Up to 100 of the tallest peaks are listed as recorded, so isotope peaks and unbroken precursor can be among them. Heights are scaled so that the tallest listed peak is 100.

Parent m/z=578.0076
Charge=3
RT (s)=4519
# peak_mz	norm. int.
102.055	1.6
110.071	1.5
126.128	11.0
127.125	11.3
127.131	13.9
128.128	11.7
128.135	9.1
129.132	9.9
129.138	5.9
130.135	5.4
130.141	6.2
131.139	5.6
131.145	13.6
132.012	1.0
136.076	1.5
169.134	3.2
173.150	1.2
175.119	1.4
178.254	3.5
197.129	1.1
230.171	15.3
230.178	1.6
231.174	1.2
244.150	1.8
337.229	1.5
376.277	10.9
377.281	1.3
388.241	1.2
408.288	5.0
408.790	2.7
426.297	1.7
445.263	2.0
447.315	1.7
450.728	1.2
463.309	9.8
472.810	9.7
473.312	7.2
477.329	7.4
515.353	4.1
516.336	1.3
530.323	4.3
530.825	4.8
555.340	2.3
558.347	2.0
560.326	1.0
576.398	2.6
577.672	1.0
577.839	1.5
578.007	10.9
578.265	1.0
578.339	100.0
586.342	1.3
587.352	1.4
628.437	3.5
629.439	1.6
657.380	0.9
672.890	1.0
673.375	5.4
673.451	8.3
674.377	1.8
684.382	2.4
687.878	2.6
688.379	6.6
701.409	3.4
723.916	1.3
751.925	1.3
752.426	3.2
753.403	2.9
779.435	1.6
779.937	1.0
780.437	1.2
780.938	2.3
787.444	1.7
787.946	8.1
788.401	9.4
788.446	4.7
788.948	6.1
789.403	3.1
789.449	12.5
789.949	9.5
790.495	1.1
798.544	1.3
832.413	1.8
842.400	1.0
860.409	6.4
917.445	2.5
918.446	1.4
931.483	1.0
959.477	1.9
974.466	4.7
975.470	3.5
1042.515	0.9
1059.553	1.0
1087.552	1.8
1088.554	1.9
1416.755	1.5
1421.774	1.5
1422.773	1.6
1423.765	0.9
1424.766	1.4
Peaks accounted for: 102.06: Imm-E, 126.13: reporter, 127.13: reporter, 127.13: reporter, 128.13: reporter, 128.14: reporter, 129.13: reporter, 129.14: reporter, 130.14: reporter, 130.14: reporter, 131.14: reporter, 131.15: reporter, 230.17: cleaved tag, 231.17: cleaved tag iso1, 376.28: y_1, 377.28: y_1 iso1, 388.24: b_2, 408.29: y_5²⁺, 408.79: y_5²⁺ iso1, 445.26: b_3, 472.81: y_6²⁺, 473.31: y_6²⁺ iso1, 515.35: y_2-NH3, 530.32: y_7²⁺, 530.83: y_7²⁺ iso1, 558.35: b_4, 578.01: p³⁺, 628.44: y_3-NH3, 629.44: y_3-NH3 iso1, 672.89: y_10²⁺, 673.38: b_5, 674.38: b_5 iso1, 788.40: b_6, 789.40: b_6 iso1, 798.54: y_5-NH3, 917.45: b_7, 918.45: b_7 iso1, 974.47: b_8, 975.47: b_8 iso1, 1059.55: a_9, 1087.55: b_9, 1088.55: b_9 iso1
First choice: (+229.16)-GTGLDDEGLIRK(+229.16)
Estimated probability: 0.99
Runners-up: none
Mods: a TMT 6/10/11-plex tag on the N-terminus and a TMT 6/10/11-plex tag on K12
Mass error: +4.5 ppm
Matched intensity: 47%
Cleavages seen: 9 of 11
Protein match: Nicotinate-nucleotide--dimethylbenzimidazole phosphoribosyltransferase (cobT, B8G2F3)
Species: Desulfitobacterium hafniense
Measured neutral mass: 1731.001 Da

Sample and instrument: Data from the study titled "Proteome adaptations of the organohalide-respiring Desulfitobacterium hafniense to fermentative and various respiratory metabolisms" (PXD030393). The sample under study is from Desulfitobacterium hafniense DCB-2. Digest: trypsin. Run on Orbitrap Fusion Lumos, fragmented with HCD.